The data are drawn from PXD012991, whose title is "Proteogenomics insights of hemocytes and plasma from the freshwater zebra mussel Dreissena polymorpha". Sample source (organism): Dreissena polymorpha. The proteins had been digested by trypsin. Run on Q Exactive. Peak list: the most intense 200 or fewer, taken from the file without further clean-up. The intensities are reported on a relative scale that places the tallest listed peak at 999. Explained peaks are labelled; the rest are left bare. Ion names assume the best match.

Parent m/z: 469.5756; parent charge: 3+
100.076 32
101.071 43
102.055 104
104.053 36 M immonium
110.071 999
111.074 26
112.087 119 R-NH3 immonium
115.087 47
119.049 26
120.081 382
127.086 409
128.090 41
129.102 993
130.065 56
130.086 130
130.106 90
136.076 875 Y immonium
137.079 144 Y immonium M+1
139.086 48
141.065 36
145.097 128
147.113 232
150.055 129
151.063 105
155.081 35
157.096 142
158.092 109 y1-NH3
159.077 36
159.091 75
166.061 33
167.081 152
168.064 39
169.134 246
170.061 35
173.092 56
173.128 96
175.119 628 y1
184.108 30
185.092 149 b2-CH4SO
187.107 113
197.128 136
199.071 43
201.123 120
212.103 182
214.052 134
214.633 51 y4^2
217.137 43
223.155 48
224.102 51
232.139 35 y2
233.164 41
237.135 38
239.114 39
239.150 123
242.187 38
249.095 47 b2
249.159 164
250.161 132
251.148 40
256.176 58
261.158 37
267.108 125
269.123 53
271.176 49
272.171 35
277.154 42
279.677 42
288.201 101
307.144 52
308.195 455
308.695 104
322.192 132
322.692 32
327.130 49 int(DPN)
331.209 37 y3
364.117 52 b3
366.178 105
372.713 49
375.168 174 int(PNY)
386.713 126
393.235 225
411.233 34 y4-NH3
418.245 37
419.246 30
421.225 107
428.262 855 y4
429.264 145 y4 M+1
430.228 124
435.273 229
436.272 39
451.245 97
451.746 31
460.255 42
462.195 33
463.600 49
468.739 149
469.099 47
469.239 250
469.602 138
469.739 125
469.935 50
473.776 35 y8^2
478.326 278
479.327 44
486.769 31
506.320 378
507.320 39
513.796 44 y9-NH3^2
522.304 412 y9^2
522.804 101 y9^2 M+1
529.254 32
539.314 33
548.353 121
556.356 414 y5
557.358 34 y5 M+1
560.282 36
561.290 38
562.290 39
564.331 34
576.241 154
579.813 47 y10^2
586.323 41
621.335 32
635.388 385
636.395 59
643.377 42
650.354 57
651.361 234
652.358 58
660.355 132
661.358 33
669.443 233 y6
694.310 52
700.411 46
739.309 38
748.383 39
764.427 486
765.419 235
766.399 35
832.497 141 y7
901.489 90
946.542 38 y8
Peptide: TM[Oxidation]DPNYIKPVGR
Confidence in the match: 0.99
Molecular formula: C61H99N17O19S; Intensity explained: 28%; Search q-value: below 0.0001; Protein match: Beta-galactosidase (DPMN_117301, A0A9D4KPL6); Neutral mass: 1405.705 Da; Residues the ladder does not order: T1-M2